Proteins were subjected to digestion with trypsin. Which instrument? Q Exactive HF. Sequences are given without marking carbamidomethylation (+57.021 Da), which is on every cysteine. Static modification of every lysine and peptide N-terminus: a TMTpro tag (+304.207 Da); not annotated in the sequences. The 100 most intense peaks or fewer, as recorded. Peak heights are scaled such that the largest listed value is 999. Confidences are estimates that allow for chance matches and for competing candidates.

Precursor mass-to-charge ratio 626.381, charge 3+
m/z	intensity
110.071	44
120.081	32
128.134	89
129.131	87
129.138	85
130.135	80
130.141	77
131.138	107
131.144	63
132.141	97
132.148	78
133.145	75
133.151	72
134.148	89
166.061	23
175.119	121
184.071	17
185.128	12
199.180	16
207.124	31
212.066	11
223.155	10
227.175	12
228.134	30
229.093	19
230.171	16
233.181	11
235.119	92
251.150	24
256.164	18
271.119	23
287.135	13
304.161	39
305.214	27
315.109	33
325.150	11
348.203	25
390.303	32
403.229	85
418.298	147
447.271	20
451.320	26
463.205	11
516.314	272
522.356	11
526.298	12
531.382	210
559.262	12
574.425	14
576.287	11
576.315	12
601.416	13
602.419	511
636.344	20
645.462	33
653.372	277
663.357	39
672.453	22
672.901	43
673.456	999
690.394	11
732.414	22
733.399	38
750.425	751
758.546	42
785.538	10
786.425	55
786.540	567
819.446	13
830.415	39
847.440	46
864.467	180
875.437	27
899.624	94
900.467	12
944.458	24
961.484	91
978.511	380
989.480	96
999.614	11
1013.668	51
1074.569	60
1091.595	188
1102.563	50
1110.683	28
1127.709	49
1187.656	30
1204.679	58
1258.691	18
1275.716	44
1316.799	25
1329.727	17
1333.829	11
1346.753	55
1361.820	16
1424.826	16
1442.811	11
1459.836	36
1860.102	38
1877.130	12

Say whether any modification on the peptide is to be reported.
None to report.

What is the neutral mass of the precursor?
1876.121 Da, calculated as (m/z − 1.00728) × 3.

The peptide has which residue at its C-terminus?
Arginine, R.

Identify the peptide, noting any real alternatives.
{"LLAALLNNPHLVER": "confident"}

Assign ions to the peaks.
imm. H = 110.071, reporter = 128.134, reporter = 129.131, reporter = 129.138, reporter = 130.135, reporter = 130.141, reporter = 131.138, reporter = 131.144, reporter = 132.141, reporter = 132.148, reporter = 133.145, reporter = 133.151, reporter = 134.148, y1 = 175.119, int. LA = 185.128, int. LL-28 = 199.180, int. PH-28 = 207.124, int. HL-28 = 223.155, int. LL = 227.175, int. LN = 228.134, int. NN = 229.093, int. PH = 235.119, int. HL = 251.150, int. LAA = 256.164, y2-17 = 287.135, y2 = 304.161, tag ion = 305.214, int. PHL = 348.203, a1 = 390.303, y3 = 403.229, b1 = 418.298, int. PHLV = 447.271, int. NNPH = 463.205, y4 = 516.314, b2 = 531.382, a3 = 574.425, int. PHLVE = 576.315, b3 = 602.419, y5-17 = 636.344, a4 = 645.462, y5 = 653.372, b10-17^2 = 672.901, b4 = 673.456, y6-18 = 732.414, y6-17 = 733.399, y6 = 750.425, a5 = 758.546, b5 = 786.540, y7-17 = 847.440, y7 = 864.467, b6 = 899.624, y8-17 = 961.484, y8 = 978.511, b7 = 1013.668, y9-17 = 1074.569, y9 = 1091.595, b8-17 = 1110.683, b8 = 1127.709, y10-17 = 1187.656, y10 = 1204.679, y11-17 = 1258.691, y11 = 1275.716, y12-17 = 1329.727, a10 = 1333.829, y12 = 1346.753, b10 = 1361.820, y13-17 = 1442.811, y13 = 1459.836, precursor = 1877.130

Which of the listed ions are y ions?
y1, y2, y3, y4, y5, y6, y7, y8, y9, y10, y11, y12 and y13.

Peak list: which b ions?
b1, b2, b3, b4, b5, b6, b7, b8 and b10.